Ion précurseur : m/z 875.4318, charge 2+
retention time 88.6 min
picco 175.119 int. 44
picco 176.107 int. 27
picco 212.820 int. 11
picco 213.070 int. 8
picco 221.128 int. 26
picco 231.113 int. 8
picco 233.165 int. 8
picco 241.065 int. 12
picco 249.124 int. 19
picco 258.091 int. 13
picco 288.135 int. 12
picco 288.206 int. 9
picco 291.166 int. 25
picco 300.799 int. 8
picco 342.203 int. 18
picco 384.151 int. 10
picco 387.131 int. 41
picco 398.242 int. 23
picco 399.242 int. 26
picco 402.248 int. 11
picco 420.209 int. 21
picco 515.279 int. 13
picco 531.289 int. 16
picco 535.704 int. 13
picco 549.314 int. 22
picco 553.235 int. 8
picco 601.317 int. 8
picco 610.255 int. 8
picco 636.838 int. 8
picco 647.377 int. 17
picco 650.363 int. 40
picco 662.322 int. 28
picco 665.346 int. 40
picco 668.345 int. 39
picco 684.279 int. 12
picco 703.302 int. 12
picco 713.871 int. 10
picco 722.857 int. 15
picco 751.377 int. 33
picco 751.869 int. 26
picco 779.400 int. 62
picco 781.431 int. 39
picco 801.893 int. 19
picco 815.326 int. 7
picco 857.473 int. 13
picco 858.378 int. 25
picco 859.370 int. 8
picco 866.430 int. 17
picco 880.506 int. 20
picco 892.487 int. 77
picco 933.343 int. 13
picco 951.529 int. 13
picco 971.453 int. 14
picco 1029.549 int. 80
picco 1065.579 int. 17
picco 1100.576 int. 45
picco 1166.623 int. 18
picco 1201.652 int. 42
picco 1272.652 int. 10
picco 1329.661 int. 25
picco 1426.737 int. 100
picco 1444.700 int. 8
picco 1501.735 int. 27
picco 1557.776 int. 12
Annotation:
- y1+, 175.12
- y2+, 288.21
- y5+, 549.31
- y6+, 650.36
- y7+, 779.40
- y8+, 892.49
- y9+, 1029.55
- y9++, 515.28
- y10+, 1100.58
- y11+, 1201.65
- y11++, 601.32
- y12+, 1272.65
- y12++, 636.84
- y13++, 665.35
- y14+, 1444.70
- y14++, 722.86
- y15+, 1501.74
- y15++, 751.38
- y16++, 801.89
- b2+, 249.12
- b9+, 858.38
- b10+, 971.45
- y14-H2O++, 713.87
- b2-H2O+, 231.11
- b3-H2O+, 288.14
- b8-H2O+, 703.30
- a2+, 221.13
- parent-H2O++, 866.43
Ranked matches:
  FTGDGATAHLETGGFIR - 0.99
Modifications: none | Calculated monoisotopic mass: 1748.8482 Da | Error: +0.5 ppm | Intensity explained: 51% | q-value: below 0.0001
Probably mixed in: C[Carbamidomethyl]PEMTDQAHMPYTNAVIHEVQR (3+), giving b2+ 258.09, b3+ 387.13, y3+ 402.25, y4+ 531.29, y5+ 668.35, y6+ 781.43, b8+ 933.34, y8+ 951.53, y9+ 1065.58, y10+ 1166.62, y12+ 1426.74, y13+ 1557.78

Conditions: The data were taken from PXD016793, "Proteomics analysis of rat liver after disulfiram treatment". The sample under study is from Rattus norvegicus. Recorded for this sample: strain: Sprague-Dawley; material: liver; treatment: disulfiram; dose: 100 mg/kg body weight; medium: standard diet; time: 12 weeks. Digestion protease: trypsin. Instrument: Q Exactive, HCD.